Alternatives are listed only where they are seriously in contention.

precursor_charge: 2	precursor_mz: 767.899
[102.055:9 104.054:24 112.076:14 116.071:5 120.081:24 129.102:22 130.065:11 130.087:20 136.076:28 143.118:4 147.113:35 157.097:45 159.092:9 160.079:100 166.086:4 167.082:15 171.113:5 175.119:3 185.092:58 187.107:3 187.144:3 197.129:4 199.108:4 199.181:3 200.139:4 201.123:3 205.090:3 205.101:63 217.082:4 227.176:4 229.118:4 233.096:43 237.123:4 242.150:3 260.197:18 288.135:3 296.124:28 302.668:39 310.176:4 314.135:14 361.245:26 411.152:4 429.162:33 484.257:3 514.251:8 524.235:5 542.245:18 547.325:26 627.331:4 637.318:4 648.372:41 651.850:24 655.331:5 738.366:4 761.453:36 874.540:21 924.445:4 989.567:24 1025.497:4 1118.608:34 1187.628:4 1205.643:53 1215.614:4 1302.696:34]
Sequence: MTPSEDLLTWTLK (prob. 0.99)
Mods: none
Elemental formula: C69H111N15O22S
Calculated monoisotopic mass: 1533.7749 Da
Matched intensity: 73%
Cleavages seen: 11 of 12
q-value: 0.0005
Observed mass: 1533.783 Da
Order not fixed by the main ion series: M1-T2
Fragment ions:
147.113,y1+
260.197,y2+
361.245,y3+
547.325,y4+
648.372,y5+
761.453,y6+
874.540,y7+
989.567,y8+
1118.608,y9+
1205.643,y10+
1302.696,y11+
651.850,y11++
233.096,b2+
129.102,y1-H2O+
130.087,y1-NH3+
1187.628,y10-H2O+
205.101,a2+
157.097,PS-CO internal
167.082,PS-H2O internal
171.113,TP-CO internal
185.092,PS internal
199.108,TP internal
199.181,LL-CO internal
201.123,DL-CO internal
217.082,SE internal
227.176,LL internal
229.118,DL internal
288.135,TW internal
296.124,PSE-H2O internal
314.135,PSE internal
429.162,PSED internal
542.245,PSEDL internal
655.331,PSEDLL internal
102.055,Imm-E
104.054,Imm-M
159.092,Imm-W

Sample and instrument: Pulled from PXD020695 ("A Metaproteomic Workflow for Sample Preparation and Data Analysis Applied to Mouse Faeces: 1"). Conditions of this sample: organism: mouse gut metagenome; material: faeces. Enzymatic digestion was performed using trypsin. These are HCD spectra acquired on Q Exactive HF.